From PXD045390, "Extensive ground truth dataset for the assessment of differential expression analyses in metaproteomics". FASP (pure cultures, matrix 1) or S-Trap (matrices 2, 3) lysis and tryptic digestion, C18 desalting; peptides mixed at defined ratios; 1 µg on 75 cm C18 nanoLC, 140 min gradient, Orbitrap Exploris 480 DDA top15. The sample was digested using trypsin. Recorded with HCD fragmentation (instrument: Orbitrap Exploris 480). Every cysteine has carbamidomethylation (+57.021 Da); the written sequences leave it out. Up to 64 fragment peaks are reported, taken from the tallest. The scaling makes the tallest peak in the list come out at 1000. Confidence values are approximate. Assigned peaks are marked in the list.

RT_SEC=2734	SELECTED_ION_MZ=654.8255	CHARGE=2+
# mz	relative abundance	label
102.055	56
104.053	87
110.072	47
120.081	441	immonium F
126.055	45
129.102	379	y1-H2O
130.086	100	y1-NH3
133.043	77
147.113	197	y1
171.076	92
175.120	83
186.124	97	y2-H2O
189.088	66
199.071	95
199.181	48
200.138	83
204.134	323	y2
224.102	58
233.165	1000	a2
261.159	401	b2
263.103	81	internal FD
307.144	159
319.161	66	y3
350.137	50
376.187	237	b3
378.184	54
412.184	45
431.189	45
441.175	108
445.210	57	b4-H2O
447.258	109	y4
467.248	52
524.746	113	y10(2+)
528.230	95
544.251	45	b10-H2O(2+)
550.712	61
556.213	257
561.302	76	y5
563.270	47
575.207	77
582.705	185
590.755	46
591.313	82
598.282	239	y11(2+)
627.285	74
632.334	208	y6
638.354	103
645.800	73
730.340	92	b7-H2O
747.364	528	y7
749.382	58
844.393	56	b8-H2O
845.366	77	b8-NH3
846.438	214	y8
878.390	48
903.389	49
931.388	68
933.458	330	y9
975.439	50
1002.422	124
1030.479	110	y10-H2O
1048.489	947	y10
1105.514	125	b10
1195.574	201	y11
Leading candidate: IFDSVDANKDGK (99%)
Molecular formula: C56H89N15O21
Theoretical neutral mass: 1307.6357 Da
Explained intensity: 71%
Bonds covered: 11 of 11
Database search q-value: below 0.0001
Stretches of unproven order: none